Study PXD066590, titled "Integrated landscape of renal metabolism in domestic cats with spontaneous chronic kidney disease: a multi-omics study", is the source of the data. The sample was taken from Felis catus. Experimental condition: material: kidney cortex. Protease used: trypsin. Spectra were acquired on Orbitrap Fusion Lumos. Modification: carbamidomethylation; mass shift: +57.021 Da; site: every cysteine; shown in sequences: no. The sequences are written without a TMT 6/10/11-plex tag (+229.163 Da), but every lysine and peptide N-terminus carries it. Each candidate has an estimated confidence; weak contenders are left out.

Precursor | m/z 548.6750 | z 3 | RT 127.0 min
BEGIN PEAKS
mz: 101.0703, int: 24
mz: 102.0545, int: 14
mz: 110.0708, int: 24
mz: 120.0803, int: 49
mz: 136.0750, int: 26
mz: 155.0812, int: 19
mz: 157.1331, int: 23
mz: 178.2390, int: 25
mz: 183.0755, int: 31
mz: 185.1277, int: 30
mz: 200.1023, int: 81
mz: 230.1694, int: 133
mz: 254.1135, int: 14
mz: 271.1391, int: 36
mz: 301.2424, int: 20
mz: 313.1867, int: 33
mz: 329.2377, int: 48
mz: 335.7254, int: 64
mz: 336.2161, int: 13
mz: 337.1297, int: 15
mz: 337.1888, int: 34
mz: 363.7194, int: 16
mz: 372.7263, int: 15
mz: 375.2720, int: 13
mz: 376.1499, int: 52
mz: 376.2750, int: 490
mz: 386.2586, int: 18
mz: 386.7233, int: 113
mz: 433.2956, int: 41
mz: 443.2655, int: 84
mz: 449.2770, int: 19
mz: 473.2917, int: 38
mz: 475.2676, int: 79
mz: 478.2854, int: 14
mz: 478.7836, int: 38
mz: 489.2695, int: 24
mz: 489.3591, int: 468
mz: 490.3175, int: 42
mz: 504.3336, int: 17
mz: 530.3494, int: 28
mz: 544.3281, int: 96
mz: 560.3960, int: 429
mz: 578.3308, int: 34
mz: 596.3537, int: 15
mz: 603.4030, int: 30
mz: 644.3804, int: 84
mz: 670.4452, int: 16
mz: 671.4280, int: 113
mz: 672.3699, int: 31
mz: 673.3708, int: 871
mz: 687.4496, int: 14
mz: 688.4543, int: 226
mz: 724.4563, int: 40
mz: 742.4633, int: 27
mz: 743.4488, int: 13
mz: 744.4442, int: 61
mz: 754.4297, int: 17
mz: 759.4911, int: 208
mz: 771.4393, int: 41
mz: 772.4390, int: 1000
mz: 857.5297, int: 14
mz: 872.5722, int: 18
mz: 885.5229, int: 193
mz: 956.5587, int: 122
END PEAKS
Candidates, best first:
1. VSGAEVIAQALK	firm, 99%
Modifications: only the fixed ones
Chemical formula: C68[13C]8H132N16[15N]2O21
Calculated mass: 1643.0024 Da
Error: +0.5 ppm
Explained intensity: 80%
Bonds covered: 10 of 11
From protein: 2-hydroxyacyl-CoA lyase (HACL1, A0ABI7ZXF7)
Location: 17-28
Organism: Felis catus
Peptide ends: one end was not made by the enzyme
Annotation: b6 = 772.44 | b5 = 673.37 | y1 = 376.28 | y2 = 489.36 | y3 = 560.40 | y4 = 688.45 | y5 = 759.49 | b7 = 885.52 | cleaved tag = 230.17 | b8 = 956.56 | y4-NH3 = 671.43 | b4 = 544.33 | AQ internal = 200.10 | a6 = 744.44 | b1 = 329.24 | b3 = 473.29 | AQA internal = 271.14 | IAQ internal = 313.19 | IA internal = 185.13 | y5-NH3 = 742.46 | immonium Q = 101.07 | IA-CO internal = 157.13 | a1 = 301.24 | y6 = 872.57 | b6-H2O = 754.43 | y4-H2O = 670.45 | a7 = 857.53 | immonium E = 102.05 | y4-NH3++ = 336.22